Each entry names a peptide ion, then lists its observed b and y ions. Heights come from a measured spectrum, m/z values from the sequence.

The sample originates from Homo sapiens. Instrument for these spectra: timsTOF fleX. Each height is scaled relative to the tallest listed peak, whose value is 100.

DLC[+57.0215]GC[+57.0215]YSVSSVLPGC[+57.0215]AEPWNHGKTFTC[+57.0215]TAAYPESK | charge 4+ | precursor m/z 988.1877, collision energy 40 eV
229.118 72 b2
389.149 44 b3
460.240 83 y4
606.201 73 b5
769.264 74 b6
856.296 23 b7
955.365 31 b8
999.462 100 y17++
1042.397 23 b9
1112.510 68 y19++
1129.429 33 b10
1228.497 37 b11
1256.555 64 y22++
1305.081 52 y23++
1341.581 19 b12
1361.623 65 y24++
1454.673 43 y26++
1498.189 50 y27++

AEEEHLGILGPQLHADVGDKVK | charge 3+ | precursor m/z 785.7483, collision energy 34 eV
484.762 52 y9++
682.370 81 y13++
709.315 58 b6
738.912 60 y14++
762.894 76 b14++
823.965 100 y16++
831.457 43 y8
991.484 74 b19++
992.505 25 b9
1013.558 56 y19++
1049.526 52 b10

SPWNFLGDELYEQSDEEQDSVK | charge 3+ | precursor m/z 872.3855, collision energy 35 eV
333.213 80 y3
448.240 67 y4
576.299 93 y5
582.754 78 y10++
632.283 52 b5
647.276 77 y11++
705.341 64 y6
728.807 82 y12++
745.367 22 b6
802.388 46 b7
834.384 62 y7
849.871 65 y14++
917.415 55 b8
935.895 77 y16++
949.411 43 y8
992.437 72 y17++
1036.443 47 y9
1046.458 43 b9
1159.542 100 b10
1164.501 57 y10
1293.544 48 y11
1322.605 30 b11
1456.607 60 y12

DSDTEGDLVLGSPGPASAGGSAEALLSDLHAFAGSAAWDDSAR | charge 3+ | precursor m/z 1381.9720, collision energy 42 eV
333.188 74 y3
833.316 56 b8
932.384 91 b9
1045.468 85 b10
1478.197 61 y31++
1550.224 76 y33++
1598.718 100 b17
1606.766 19 y34++

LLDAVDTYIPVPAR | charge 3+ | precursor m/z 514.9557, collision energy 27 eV
343.209 63 y3
413.239 46 b4
539.330 100 y5
627.335 70 b6
652.414 39 y6
728.383 43 b7
815.477 41 y7
891.446 11 b8
1031.552 31 y9
1130.620 44 y10

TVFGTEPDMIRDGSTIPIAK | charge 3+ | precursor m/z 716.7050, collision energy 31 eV
348.192 29 b3
428.287 17 y4
624.308 38 b11++
635.304 35 b6
681.822 44 b12++
757.406 68 y14++
786.472 11 y8
821.927 51 y15++
847.383 14 b8
872.451 57 y16++
900.962 31 y17++
974.496 100 y18++
1091.508 35 b10